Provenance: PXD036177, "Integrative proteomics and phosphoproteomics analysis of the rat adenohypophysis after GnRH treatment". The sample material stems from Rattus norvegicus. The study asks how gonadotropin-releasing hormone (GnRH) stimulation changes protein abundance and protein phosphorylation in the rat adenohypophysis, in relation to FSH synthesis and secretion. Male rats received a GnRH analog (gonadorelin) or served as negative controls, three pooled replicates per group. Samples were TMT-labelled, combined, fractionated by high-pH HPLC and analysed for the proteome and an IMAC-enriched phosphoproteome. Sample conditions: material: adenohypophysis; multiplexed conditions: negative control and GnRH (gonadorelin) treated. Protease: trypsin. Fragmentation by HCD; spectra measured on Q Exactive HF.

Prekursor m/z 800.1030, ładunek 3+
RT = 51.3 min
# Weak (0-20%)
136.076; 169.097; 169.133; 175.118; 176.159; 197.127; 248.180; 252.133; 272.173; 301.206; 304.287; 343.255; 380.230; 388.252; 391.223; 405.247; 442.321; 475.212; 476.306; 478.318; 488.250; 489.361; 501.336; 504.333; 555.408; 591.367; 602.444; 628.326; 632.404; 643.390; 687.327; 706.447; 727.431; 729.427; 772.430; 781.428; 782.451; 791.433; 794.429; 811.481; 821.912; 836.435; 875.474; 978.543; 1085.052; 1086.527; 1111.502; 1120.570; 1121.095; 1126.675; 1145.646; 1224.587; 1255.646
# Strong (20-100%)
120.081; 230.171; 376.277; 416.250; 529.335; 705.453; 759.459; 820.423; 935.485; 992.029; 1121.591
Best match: [TMT6plex]-WLPTPATFPVYDPASGAK[TMT6plex] with a sodium ion in place of a proton (+21.982 Da) (unlocalised)
Probability: 0.40
Neutral mass: 2397.287 Da
Annotation:
* 759.459 = y6
* 230.171 = cleaved tag
* 935.485 = y16++
* 529.335 = b2
* 416.250 = b1
* 376.277 = y1
* 120.081 = immonium F
* 992.029 = y17++
* 591.367 = y4
* 836.435 = y14++
* 727.431 = b4
* 1255.646 = y10
* 504.333 = y3
* 136.076 = immonium Y
* 388.252 = a1
* 628.326 = y10++
* 501.336 = a2
* 197.127 = int(PV)
* 169.133 = int(PV-CO)
* 380.230 = y6++
* 794.429 = prec-NH3+++
* 169.097 = int(PA)